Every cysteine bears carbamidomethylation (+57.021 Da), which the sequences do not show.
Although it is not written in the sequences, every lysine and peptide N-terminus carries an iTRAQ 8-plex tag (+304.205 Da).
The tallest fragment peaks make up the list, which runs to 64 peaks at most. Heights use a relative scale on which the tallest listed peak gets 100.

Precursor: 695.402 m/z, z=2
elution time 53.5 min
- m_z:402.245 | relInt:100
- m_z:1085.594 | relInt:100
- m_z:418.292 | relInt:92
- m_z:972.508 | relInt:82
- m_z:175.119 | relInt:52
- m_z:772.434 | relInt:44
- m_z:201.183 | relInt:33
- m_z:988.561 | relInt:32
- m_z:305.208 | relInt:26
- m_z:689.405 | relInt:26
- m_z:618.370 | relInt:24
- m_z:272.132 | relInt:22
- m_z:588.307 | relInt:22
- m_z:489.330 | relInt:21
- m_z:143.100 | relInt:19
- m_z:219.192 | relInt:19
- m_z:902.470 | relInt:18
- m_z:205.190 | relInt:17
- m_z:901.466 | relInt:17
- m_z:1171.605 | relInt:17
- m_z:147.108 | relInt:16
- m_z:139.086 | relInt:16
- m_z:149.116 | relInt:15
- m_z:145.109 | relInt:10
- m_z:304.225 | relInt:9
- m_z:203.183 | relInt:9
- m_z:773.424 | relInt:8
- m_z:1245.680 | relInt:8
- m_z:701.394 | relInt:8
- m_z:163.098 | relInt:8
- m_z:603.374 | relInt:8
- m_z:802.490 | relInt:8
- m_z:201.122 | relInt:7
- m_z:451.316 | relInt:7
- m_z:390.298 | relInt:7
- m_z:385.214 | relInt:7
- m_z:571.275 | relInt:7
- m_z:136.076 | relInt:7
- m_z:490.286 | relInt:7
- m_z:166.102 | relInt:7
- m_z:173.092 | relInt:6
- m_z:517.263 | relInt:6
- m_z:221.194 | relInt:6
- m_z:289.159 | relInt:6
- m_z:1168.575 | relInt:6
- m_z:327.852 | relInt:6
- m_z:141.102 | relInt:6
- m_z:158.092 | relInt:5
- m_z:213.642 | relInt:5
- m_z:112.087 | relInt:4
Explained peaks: 175.12 is y1+ | 289.16 is y2+ | 402.25 is y3+ | 701.39 is y6+ | 772.43 is y7+ | 901.47 is y8+ | 972.51 is y9+ | 418.29 is b1+ | 489.33 is b2+ | 618.37 is b3+ | 689.41 is b4+ | 988.56 is b7+ | 158.09 is y1-NH3+ | 272.13 is y2-NH3+ | 385.21 is y3-NH3+ | 390.30 is a1+ | 112.09 is immonium R-NH3 | 305.21 is tag ion | 902.47 is y8+ M+1
Call: LAEAADLLNR
Probability correct: 0.95
Formula: C53[13C]7H104N17[15N]O19; Share of listed intensity explained: 58%; Bonds covered: 7 of 9; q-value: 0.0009; Precursor neutral mass: 1388.789 Da

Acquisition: The peptides result from digestion with trypsin. Source instrument: Q Exactive.